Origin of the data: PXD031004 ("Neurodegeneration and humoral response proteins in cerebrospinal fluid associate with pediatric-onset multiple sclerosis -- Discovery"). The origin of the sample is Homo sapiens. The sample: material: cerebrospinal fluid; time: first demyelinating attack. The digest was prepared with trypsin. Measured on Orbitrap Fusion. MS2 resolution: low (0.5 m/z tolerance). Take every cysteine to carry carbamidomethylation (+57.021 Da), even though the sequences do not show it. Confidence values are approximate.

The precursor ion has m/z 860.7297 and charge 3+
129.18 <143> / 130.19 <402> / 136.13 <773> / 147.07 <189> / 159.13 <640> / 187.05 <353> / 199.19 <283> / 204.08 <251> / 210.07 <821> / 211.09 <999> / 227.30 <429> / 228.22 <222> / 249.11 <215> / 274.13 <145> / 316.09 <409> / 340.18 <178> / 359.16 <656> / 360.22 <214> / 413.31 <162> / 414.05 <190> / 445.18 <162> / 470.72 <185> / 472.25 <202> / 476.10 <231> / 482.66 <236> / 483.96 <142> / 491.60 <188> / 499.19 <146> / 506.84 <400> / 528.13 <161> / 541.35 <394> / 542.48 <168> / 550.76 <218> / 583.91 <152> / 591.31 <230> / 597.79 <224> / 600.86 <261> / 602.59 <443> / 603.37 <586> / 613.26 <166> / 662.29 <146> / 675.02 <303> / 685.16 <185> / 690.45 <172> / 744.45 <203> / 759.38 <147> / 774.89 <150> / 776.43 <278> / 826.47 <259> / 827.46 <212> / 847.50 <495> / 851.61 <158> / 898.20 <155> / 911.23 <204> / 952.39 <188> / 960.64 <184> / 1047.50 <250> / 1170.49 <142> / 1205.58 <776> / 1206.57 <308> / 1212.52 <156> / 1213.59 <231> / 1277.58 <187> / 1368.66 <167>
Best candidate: ERADEPQWSLYPSDSQ[Deamidated]VSEEVK [80%]
Peak annotations:
129.18 <143> y1-H2O+ / 130.19 <402> unassigned / 136.13 <773> imm(Y) / 147.07 <189> y1+ / 159.13 <640> imm(W) / 187.05 <353> unassigned / 199.19 <283> unassigned / 204.08 <251> unassigned / 210.07 <821> unassigned / 211.09 <999> unassigned / 227.30 <429> unassigned / 228.22 <222> unassigned / 249.11 <215> unassigned / 274.13 <145> unassigned / 316.09 <409> unassigned / 340.18 <178> b3-NH3+ / 359.16 <656> unassigned / 360.22 <214> unassigned / 413.31 <162> unassigned / 414.05 <190> b7++ / 445.18 <162> unassigned / 470.72 <185> unassigned / 472.25 <202> b4+ / 476.10 <231> unassigned / 482.66 <236> unassigned / 483.96 <142> unassigned / 491.60 <188> unassigned / 499.19 <146> unassigned / 506.84 <400> b8++ / 528.13 <161> unassigned / 541.35 <394> unassigned / 542.48 <168> unassigned / 550.76 <218> unassigned / 583.91 <152> unassigned / 591.31 <230> y5+ / 597.79 <224> unassigned / 600.86 <261> unassigned / 602.59 <443> unassigned / 603.37 <586> y11++ / 613.26 <166> unassigned / 662.29 <146> unassigned / 675.02 <303> unassigned / 685.16 <185> y12++ / 690.45 <172> y6+ / 744.45 <203> unassigned / 759.38 <147> unassigned / 774.89 <150> unassigned / 776.43 <278> unassigned / 826.47 <259> b7+ / 827.46 <212> unassigned / 847.50 <495> unassigned / 851.61 <158> unassigned / 898.20 <155> unassigned / 911.23 <204> unassigned / 952.39 <188> unassigned / 960.64 <184> unassigned / 1047.50 <250> unassigned / 1170.49 <142> unassigned / 1205.58 <776> y11+ / 1206.57 <308> y11+ iso1 / 1212.52 <156> b10+ / 1213.59 <231> unassigned / 1277.58 <187> unassigned / 1368.66 <167> y12+